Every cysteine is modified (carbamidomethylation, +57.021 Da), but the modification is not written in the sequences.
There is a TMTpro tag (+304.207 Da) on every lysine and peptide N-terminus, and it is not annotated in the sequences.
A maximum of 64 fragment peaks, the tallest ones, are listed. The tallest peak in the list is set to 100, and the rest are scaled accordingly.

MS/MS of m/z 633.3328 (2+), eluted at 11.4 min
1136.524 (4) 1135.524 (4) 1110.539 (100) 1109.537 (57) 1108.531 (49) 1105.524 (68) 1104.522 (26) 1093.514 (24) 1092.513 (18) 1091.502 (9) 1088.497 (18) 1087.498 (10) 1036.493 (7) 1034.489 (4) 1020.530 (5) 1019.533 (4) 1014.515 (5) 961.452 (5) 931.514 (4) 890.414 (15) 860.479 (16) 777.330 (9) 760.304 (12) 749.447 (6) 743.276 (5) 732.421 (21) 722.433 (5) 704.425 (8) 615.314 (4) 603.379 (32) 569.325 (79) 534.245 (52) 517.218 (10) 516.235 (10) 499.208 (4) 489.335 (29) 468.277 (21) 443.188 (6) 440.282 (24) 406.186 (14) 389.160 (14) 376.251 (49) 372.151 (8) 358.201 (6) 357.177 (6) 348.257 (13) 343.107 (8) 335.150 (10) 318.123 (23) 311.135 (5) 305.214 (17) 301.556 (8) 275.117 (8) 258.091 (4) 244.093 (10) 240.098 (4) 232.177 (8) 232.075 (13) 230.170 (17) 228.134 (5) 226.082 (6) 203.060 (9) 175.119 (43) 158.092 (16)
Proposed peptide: ALNEQACR, 99%
Chemical formula: C45[13C]7H89N15[15N]2O17S; Monoisotopic mass: 1264.6519 Da; Explained intensity: 39%; Source protein: C2CD2-like (C2cd2l, F7EUW3); Position in protein: 109-116; Protein's organism: Rattus norvegicus
What each peak is: y1 at 175.119, y2 at 335.150, y3 at 406.186, y4 at 534.245, y6 at 777.330, y7 at 890.414, b1 at 376.251, b2 at 489.335, b3 at 603.379, b4 at 732.421, b5 at 860.479, b6 at 931.514, y1-NH3 at 158.092, y2-NH3 at 318.123, y3-NH3 at 389.160, y4-H2O at 516.235, y4-NH3 at 517.218, y6-NH3 at 760.304, a1 at 348.257, a4 at 704.425, int. LNE at 357.177, int. NEQ at 372.151, int. NEQA at 443.188, intact tag at 305.214

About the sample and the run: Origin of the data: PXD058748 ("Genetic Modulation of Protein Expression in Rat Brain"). The sample material stems from Rattus norvegicus. Experimental condition: material: whole brain. The enzyme used for digestion was trypsin. Mass spectrometer: Orbitrap Fusion. Fragmentation method: HCD.